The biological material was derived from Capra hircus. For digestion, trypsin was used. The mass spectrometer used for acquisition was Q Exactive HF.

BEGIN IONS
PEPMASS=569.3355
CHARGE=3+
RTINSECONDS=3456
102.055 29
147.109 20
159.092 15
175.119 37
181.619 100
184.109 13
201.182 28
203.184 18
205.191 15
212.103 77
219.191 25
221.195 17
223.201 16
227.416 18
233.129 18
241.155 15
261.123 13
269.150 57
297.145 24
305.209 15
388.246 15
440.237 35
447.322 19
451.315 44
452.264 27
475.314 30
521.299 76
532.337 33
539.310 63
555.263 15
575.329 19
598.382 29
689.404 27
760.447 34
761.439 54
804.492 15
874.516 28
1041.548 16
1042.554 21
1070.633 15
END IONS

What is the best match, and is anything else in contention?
{"[+304.2054]-FSPPVISVTWLR": "99%"}

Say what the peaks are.
y1 at 175.12, y4 at 575.33, y6 at 761.44, y7 at 874.52, y9 at 1070.63, b2 at 539.31, b2-H2O at 521.30, immonium W at 159.09, tag ion at 305.21

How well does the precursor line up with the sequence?
Using the theoretical m/z of 569.3363, one obtains an error of -1.4 ppm.